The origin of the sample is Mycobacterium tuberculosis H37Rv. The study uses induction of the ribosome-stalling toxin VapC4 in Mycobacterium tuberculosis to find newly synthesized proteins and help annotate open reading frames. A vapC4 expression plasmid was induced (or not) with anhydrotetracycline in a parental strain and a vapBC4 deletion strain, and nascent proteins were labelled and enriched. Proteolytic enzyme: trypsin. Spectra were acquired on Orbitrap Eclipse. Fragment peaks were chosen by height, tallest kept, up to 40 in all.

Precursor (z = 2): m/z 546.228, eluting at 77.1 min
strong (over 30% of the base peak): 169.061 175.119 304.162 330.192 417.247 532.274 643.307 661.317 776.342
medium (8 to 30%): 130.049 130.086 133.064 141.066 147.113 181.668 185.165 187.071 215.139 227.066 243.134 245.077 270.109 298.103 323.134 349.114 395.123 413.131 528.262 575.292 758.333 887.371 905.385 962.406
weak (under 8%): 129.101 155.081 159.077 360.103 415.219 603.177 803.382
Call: EGEDEDLER
Confidence: 0.99
Not ruled out: -
PTMs: none; Elemental formula: C42H66N12O22; Theoretical neutral mass: 1090.4415 Da; Matched intensity: 68%; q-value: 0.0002
Explained peaks: 532.274 (y4), 776.342 (y6), 417.247 (y3), 661.317 (y5), 175.119 (y1), 304.162 (y2), 643.307 (y5-H2O), 169.061 (b2-H2O), 298.103 (b3-H2O), 962.406 (y8), 245.077 (internal-ED), 187.071 (b2), 905.385 (y7), 413.131 (b4-H2O), 227.066 (internal-ED-H2O), 243.134 (internal-LE), 758.333 (y6-H2O), 887.371 (y7-H2O), 215.139 (internal-LE-CO), 159.077 (a2), 360.103 (internal-DED)